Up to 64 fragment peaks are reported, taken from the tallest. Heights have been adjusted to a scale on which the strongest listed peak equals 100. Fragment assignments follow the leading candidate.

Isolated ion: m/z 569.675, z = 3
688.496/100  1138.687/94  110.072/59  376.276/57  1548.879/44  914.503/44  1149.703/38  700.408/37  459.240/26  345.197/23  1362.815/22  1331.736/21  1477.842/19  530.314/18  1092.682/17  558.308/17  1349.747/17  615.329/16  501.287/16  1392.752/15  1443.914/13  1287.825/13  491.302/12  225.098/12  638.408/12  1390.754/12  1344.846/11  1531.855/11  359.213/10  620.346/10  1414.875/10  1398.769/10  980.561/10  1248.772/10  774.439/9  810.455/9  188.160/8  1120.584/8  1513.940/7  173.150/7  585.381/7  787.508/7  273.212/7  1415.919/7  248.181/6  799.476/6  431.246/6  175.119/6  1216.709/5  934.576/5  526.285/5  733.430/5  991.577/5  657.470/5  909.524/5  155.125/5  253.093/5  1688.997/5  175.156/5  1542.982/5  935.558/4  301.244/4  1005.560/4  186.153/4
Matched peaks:
345.197,b1
376.276,y1
431.246,a2
459.240,b2
491.302,y2
530.314,a3
558.308,b3
615.329,b4
1092.682,y5
1149.703,y6
1216.709,b7
1248.772,y7
1331.736,b8
1362.815,y8
Peptide candidates:
1. [+229.1629]-DNVGPFK[+229.1629]DK[+229.1629] (very high)
PTMs: a TMT 6/10/11-plex tag on the N-terminus, a TMT 6/10/11-plex tag on K7 and a TMT 6/10/11-plex tag on K9; Calculated mass: 1705.9972 Da; Share of listed intensity explained: 28%; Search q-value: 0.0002; Protein match: GTP cyclohydrolase 1 type 2 homolog (SAV1559, P67272); Residues: 141-149; Order taken from the database: P5-K7

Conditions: Organism: Staphylococcus aureus. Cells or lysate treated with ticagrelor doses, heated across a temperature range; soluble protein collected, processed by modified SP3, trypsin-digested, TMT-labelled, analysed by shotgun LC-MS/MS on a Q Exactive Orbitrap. Recorded for this sample: tmt mix: ticagrelor doses and temperatures (2D thermal proteome profiling). The peptides result from digestion with trypsin. Spectra were acquired on Q Exactive.